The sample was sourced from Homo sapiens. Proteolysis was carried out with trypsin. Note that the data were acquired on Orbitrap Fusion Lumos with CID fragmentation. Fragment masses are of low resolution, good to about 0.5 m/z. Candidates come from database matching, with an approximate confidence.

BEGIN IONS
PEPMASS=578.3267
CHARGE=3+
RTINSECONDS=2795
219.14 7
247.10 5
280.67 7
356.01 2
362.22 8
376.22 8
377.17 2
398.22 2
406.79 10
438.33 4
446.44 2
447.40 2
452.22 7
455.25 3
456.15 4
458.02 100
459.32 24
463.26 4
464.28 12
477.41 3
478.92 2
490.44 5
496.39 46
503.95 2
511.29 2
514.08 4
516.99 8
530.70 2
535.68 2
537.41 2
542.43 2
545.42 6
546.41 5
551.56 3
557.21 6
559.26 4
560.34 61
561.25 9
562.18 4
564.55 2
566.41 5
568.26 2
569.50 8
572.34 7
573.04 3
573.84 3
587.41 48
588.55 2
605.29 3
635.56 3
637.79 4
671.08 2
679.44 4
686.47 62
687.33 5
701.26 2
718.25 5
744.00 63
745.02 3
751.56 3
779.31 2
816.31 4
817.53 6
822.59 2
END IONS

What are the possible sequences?
VFDPQNDK[+229.1629]PSK[+229.1629] (prob. 99%)

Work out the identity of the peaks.
247.10: b2
362.22: b3
376.22: y1
377.17: y1 iso1
458.02: y8^3
459.32: b4
463.26: y2
496.39: y9^3
560.34: y3
561.25: y3 iso1
587.41: b5 or b8^2
686.47: y8^2
744.00: y9^2
816.31: b7

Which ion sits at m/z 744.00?
The identity of the m/z 744.00 peak is y9^2: the last 9 residues (DPQNDKPSK), charge 2+.

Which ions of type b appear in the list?
b2, b3, b4 and b7.